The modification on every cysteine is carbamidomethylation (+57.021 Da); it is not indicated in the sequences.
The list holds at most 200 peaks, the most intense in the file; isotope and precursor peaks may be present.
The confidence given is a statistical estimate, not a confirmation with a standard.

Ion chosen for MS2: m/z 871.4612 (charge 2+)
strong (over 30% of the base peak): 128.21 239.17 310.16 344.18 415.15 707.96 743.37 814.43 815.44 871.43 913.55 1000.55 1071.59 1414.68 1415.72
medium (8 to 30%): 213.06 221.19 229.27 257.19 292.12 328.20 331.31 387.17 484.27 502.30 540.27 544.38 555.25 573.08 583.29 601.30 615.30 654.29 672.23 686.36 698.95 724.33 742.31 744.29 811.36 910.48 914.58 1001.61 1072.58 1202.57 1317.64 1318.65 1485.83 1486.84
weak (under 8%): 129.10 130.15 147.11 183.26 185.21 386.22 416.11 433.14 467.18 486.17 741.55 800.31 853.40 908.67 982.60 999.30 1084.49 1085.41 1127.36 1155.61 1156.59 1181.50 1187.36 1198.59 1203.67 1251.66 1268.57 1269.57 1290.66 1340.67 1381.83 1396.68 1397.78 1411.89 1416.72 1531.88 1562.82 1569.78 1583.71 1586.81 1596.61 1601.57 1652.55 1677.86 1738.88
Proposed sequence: [+42.0106]-ITAPDMASVAGAANVAIK 70%
Neutral mass: 1740.908 Da
Peaks accounted for: y1 (147.11); y3 (331.31); y5 (544.38); y6 (615.30); y7 (686.36); y8 (743.37); y9 (814.43); y10 (913.55); y11 (1000.55); y12 (1071.59); y13 (1202.57); y14 (1317.64); y15 (1414.68); y15^2+ (707.96); y16 (1485.83); y17 (1586.81); b2 (257.19); b3 (328.20); b5 (540.27); b7 (742.31); b13 (1198.59); y11-18 (982.60); y15-18 (1396.68); y15-18^2+ (698.95); y17-17 (1569.78); b2-18 (239.17); b3-18 (310.16); b6-17 (654.29); b7-18 (724.33); b8-18 (811.36); b9-18 (910.48); b13-17 (1181.50); a1 (128.21); a2 (229.27); y8 13C (744.29); y9 13C (815.44); y10 13C (914.58); y11 13C (1001.61); y12 13C (1072.58); y13 13C (1203.67); y14 13C (1318.65); y15 13C (1415.72); y16 13C (1486.84)

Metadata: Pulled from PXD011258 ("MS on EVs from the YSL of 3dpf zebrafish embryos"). The sample comes from Danio rerio. Recorded for this sample: material: extracellular vesicles. Protease for the digest: trypsin. Data were collected with HCD fragmentation on LTQ Orbitrap. Fragments were measured at unit resolution, so match them within 0.5 m/z.